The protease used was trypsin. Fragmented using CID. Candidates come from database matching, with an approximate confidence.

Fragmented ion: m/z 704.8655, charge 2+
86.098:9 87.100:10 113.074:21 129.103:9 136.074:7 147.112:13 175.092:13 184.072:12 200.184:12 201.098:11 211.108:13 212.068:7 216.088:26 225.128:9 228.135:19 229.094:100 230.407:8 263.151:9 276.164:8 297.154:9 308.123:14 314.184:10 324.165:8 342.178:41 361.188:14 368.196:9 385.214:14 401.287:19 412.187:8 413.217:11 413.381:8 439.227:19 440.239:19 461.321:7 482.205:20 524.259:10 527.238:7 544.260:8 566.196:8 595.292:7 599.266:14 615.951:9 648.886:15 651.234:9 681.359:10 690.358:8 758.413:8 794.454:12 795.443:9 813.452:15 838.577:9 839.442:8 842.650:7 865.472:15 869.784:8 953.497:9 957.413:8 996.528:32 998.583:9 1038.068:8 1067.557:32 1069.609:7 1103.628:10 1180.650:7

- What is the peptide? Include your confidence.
  NNIAMALELTYR (confidence 0.99)

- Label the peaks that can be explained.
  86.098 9 imm L/I
87.100 10 ?
113.074 21 ?
129.103 9 ?
136.074 7 imm Y
147.112 13 ?
175.092 13 ?
184.072 12 ?
200.184 12 ?
201.098 11 a2
211.108 13 ?
212.068 7 b2-NH3
216.088 26 ?
225.128 9 ?
228.135 19 int(NI)
229.094 100 b2
230.407 8 ?
263.151 9 ?
276.164 8 ?
297.154 9 ?
308.123 14 ?
314.184 10 a3
324.165 8 b3-H2O
342.178 41 b3
361.188 14 ?
368.196 9 ?
385.214 14 ?
401.287 19 ?
412.187 8 ?
413.217 11 b4
413.381 8 ?
439.227 19 y3
440.239 19 ?
461.321 7 ?
482.205 20 ?
524.259 10 ?
527.238 7 b5-NH3
544.260 8 b5
566.196 8 ?
595.292 7 ?
599.266 14 ?
615.951 9 ?
648.886 15 ?
651.234 9 ?
681.359 10 y5
690.358 8 ?
758.413 8 ?
794.454 12 y6
795.443 9 ?
813.452 15 ?
838.577 9 ?
839.442 8 ?
842.650 7 ?
865.472 15 y7
869.784 8 ?
953.497 9 ?
957.413 8 ?
996.528 32 y8
998.583 9 ?
1038.068 8 ?
1067.557 32 y9
1069.609 7 ?
1103.628 10 ?
1180.650 7 y10